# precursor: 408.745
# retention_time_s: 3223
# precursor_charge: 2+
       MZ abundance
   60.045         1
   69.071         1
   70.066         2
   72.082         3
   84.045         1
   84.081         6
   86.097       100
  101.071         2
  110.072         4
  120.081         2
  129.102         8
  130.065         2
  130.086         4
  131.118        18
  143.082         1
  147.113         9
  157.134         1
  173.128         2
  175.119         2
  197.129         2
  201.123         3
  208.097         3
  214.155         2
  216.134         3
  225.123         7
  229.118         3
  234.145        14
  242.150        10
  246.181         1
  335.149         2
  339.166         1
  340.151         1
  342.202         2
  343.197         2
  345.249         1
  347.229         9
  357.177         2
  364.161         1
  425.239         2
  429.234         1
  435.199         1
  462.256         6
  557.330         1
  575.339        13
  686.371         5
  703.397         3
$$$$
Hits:
  LQLDLSK (prob. 0.99)
Calculated monoisotopic mass: 815.4753 Da
Intensity explained: 81%
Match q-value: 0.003
Source protein: Lamin A/C (LOC127367327, A0A8C4EMZ1)
Residues: 98-104
Protein's organism: Dicentrarchus labrax
Ions assigned: [(60.045, "S immonium"), (84.045, "Q-NH3 immonium"), (84.081, "K-NH3 immonium"), (86.097, "L/I immonium"), (101.071, "Q immonium"), (129.102, "y1-H2O"), (130.086, "y1-NH3"), (147.113, "y1"), (173.128, "int. LS-CO"), (201.123, "int. LS"), (214.155, "a2"), (216.134, "y2-H2O"), (225.123, "b2-NH3"), (229.118, "int. LD"), (234.145, "y2"), (242.150, "b2"), (342.202, "int. LDL"), (343.197, "y6-H2O++"), (347.229, "y3"), (357.177, "int. QLD"), (429.234, "int. LDLS"), (462.256, "y4"), (557.330, "y5-H2O"), (575.339, "y5"), (686.371, "y6-NH3"), (703.397, "y6")]

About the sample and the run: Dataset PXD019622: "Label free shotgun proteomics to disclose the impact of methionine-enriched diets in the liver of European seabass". This one is from Dicentrarchus labrax. Proteins were digested with trypsin. Instrument for these spectra: Q Exactive.